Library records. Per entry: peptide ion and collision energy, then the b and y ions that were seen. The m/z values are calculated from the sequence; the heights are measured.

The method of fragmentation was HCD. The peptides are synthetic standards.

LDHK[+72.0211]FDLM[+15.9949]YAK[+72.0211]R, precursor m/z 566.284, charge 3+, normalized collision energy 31
pic 175.119 / 13 <y1>
pic 229.118 / 3 <b2>
pic 305.171 / 8 <y4++>
pic 366.177 / 4 <b3>
pic 375.235 / 6 <y2>
pic 378.689 / 1 <y5++>
pic 414.698 / 1 <b6++>
pic 435.231 / 1 <y6++>
pic 446.272 / 12 <y3>
pic 471.240 / 3 <b7++>
pic 566.293 / 100 <b4>
pic 609.336 / 30 <y4>
pic 713.362 / 3 <b5>
pic 756.371 / 4 <y5>
pic 828.389 / 8 <b6>
pic 941.473 / 7 <b7>
pic 1088.508 / 1 <b8>

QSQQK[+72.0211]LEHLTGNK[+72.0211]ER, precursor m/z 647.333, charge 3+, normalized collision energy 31
pic 175.119 / 72 <y1>
pic 216.098 / 21 <b2>
pic 304.162 / 13 <y2>
pic 344.156 / 44 <b3>
pic 388.698 / 3 <y6++>
pic 393.211 / 9 <b6++>
pic 513.770 / 42 <y8++>
pic 578.291 / 22 <y9++>
pic 633.328 / 8 <b10++>
pic 634.833 / 10 <y10++>
pic 675.342 / 60 <y5>
pic 734.891 / 38 <y11++>
pic 776.390 / 100 <y6>
pic 798.921 / 16 <y12++>
pic 818.918 / 7 <b13++>
pic 862.950 / 11 <y13++>
pic 889.474 / 44 <y7>
pic 906.466 / 16 <y14++>
pic 914.458 / 3 <b7>
pic 1026.533 / 46 <y8>
pic 1155.575 / 4 <y9>

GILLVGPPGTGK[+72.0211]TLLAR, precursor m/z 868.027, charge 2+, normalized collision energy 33
pic 171.113 / 11 <b2>
pic 175.119 / 9 <y1>
pic 284.197 / 46 <b3>
pic 359.240 / 2 <y3>
pic 397.281 / 12 <b4>
pic 496.349 / 2 <b5>
pic 543.319 / 10 <y10++>
pic 553.371 / 1 <b6>
pic 573.372 / 2 <y5>
pic 591.846 / 47 <y11++>
pic 620.356 / 4 <y12++>
pic 632.369 / 41 <b13++>
pic 830.509 / 5 <y7>
pic 931.557 / 2 <y8>
pic 988.579 / 4 <y9>
pic 1085.631 / 24 <y10>
pic 1182.684 / 52 <y11>
pic 1239.706 / 100 <y12>
pic 1338.774 / 23 <y13>
pic 1451.858 / 4 <y14>

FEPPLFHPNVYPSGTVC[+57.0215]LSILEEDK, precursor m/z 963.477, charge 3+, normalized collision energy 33
pic 147.113 / 14 <y1>
pic 262.140 / 35 <y2>
pic 277.118 / 62 <b2>
pic 374.171 / 5 <b3>
pic 391.182 / 23 <y3>
pic 471.224 / 2 <b4>
pic 520.225 / 48 <y4>
pic 553.774 / 3 <y9++>
pic 584.308 / 2 <b5>
pic 633.309 / 61 <y5>
pic 653.832 / 6 <y11++>
pic 682.342 / 3 <y12++>
pic 731.376 / 10 <b6>
pic 746.393 / 27 <y6>
pic 774.385 / 25 <y14++>
pic 833.425 / 91 <y7>
pic 855.916 / 4 <y15++>
pic 868.435 / 14 <b7>
pic 946.509 / 50 <y8>
pic 962.472 / 6 <y17++>
pic 1079.528 / 7 <y19++>
pic 1079.531 / 7 <b9>
pic 1106.540 / 100 <y9>
pic 1178.599 / 13 <b10>
pic 1205.608 / 27 <y10>
pic 1209.604 / 3 <y21++>
pic 1249.625 / 11 <b22++>
pic 1258.130 / 5 <y22++>
pic 1306.656 / 45 <y11>
pic 1306.657 / 45 <y23++>
pic 1341.663 / 20 <b11>
pic 1363.677 / 26 <y12>
pic 1450.709 / 24 <y13>
pic 1547.762 / 72 <y14>
pic 1683.817 / 2 <b15>
pic 1710.825 / 7 <y15>

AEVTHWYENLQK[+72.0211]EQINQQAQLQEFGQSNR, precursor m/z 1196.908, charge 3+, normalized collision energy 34
pic 175.119 / 92 <y1>
pic 401.203 / 100 <b4>
pic 561.274 / 56 <y5>
pic 708.342 / 34 <y6>
pic 724.341 / 29 <b6>
pic 837.385 / 20 <y7>
pic 965.444 / 59 <y8>
pic 1016.447 / 26 <b8>
pic 1078.528 / 65 <y9>
pic 1130.490 / 29 <b9>
pic 1206.586 / 59 <y10>
pic 1243.574 / 32 <b10>
pic 1277.623 / 60 <y11>
pic 1371.633 / 37 <b11>

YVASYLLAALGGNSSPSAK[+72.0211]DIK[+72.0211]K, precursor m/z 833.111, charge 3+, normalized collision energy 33
pic 147.113 / 21 <y1>
pic 263.139 / 26 <b2>
pic 347.229 / 27 <y2>
pic 460.313 / 12 <y3>
pic 515.793 / 64 <y8++>
pic 559.309 / 7 <y9++>
pic 575.340 / 28 <y4>
pic 697.356 / 8 <b6>
pic 775.456 / 24 <y5>
pic 810.440 / 10 <b7>
pic 846.493 / 17 <y6>
pic 881.477 / 6 <b8>
pic 933.525 / 28 <y7>
pic 952.514 / 7 <b9>
pic 1030.578 / 100 <y8>
pic 1117.610 / 26 <y9>
pic 1204.642 / 12 <y10>

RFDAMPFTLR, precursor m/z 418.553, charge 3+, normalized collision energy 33
pic 175.119 / 24 <y1>
pic 288.203 / 5 <y2>
pic 304.177 / 3 <b2>
pic 317.190 / 9 <y5++>
pic 389.251 / 22 <y3>
pic 419.204 / 100 <b3>
pic 490.241 / 78 <b4>
pic 536.319 / 36 <y4>
pic 621.281 / 23 <b5>
pic 633.372 / 61 <y5>

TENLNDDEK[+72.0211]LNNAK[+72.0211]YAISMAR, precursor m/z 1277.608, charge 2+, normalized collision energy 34
pic 175.119 / 23 <y1>
pic 231.098 / 32 <b2>
pic 246.156 / 18 <y2>
pic 345.140 / 39 <b3>
pic 377.197 / 16 <y3>
pic 458.225 / 10 <b4>
pic 464.229 / 100 <y4>
pic 572.267 / 2 <b5>
pic 577.313 / 35 <y5>
pic 648.350 / 55 <y6>
pic 687.294 / 4 <b6>
pic 802.321 / 4 <b7>
pic 811.413 / 64 <y7>
pic 812.430 / 26 <y13++>
pic 931.364 / 5 <b8>
pic 1011.529 / 44 <y8>
pic 1082.566 / 29 <y9>
pic 1131.480 / 2 <b9>
pic 1162.563 / 2 <y19++>
pic 1196.609 / 37 <y10>
pic 1310.652 / 88 <y11>
pic 1423.736 / 60 <y12>
pic 1543.687 / 2 <b13>
pic 1623.852 / 25 <y13>
pic 1752.895 / 10 <y14>
pic 1867.922 / 11 <y15>
pic 1982.949 / 6 <y16>

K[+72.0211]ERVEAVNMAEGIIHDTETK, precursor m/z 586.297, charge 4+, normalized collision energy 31
pic 147.113 / 29 <y1>
pic 243.637 / 1 <b3++>
pic 248.160 / 55 <y2>
pic 293.171 / 3 <b4++>
pic 330.166 / 12 <b2>
pic 357.693 / 28 <b5++>
pic 365.672 / 12 <y6++>
pic 377.203 / 10 <y3>
pic 393.211 / 74 <b6++>
pic 422.214 / 19 <y7++>
pic 442.745 / 22 <b7++>
pic 448.887 / 5 <y12+++>
pic 478.251 / 23 <y4>
pic 478.756 / 3 <y8++>
pic 486.267 / 32 <b3>
pic 486.901 / 5 <y13+++>
pic 499.767 / 28 <b8++>
pic 507.267 / 26 <y9++>
pic 538.284 / 4 <b14+++>
pic 565.287 / 9 <b9++>
pic 571.788 / 44 <y10++>
pic 585.336 / 13 <b4>
pic 586.617 / 2 <y16+++>
pic 593.278 / 18 <y5>
pic 607.307 / 42 <y11++>
pic 622.312 / 15 <b16+++>
pic 665.327 / 4 <b11++>
pic 672.827 / 30 <y12++>
pic 714.378 / 31 <b5>
pic 729.848 / 37 <y13++>
pic 730.337 / 51 <y6>
pic 785.415 / 100 <b6>
pic 843.421 / 21 <y7>
pic 884.484 / 48 <b7>
pic 956.505 / 2 <y8>
pic 998.527 / 24 <b8>
pic 1013.526 / 13 <y9>
pic 1129.567 / 1 <b9>
pic 1142.569 / 4 <y10>
pic 1213.606 / 8 <y11>